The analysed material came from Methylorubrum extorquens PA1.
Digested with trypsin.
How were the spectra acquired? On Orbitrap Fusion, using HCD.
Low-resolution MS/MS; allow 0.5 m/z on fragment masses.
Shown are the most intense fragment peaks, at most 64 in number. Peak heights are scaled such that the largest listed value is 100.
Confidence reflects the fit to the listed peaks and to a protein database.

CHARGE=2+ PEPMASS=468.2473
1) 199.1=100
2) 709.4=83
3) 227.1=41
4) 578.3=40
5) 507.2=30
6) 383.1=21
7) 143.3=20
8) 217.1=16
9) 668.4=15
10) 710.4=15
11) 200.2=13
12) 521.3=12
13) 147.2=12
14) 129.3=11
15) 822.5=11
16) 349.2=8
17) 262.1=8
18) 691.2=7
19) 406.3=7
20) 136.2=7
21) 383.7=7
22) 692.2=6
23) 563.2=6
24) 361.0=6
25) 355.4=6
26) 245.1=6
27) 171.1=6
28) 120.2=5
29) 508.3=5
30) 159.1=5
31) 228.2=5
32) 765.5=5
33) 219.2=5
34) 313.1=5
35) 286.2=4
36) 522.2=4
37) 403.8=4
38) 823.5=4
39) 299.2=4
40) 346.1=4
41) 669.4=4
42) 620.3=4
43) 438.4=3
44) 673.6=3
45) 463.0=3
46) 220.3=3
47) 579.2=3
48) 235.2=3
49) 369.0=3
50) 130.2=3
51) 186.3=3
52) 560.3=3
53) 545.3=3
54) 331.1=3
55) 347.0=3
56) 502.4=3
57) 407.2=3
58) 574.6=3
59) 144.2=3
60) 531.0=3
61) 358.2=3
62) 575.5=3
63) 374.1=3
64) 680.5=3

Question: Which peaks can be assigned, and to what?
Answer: 147.2 -> y1 +K; 262.1 -> y2 +D; 349.2 -> y3 +S; 406.3 -> y4 +G; 507.2 -> y5 +T; 578.3 -> y6 +A; 709.4 -> y7 +M; 822.5 -> y8 +L; 227.1 -> b2 +LL; 358.2 -> b3 +M; 129.3 -> y1-H2O; 560.3 -> y6-H2O; 199.1 -> a2; 508.3 -> y5 13C; 579.2 -> y6 13C; 710.4 -> y7 13C; 823.5 -> y8 13C

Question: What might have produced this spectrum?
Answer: LLMATGSDK, almost certain

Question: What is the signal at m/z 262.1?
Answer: The ion at m/z 262.1 is y2, corresponding to the last 2 residues (DK), charge 1+.

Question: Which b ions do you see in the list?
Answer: b2 and b3.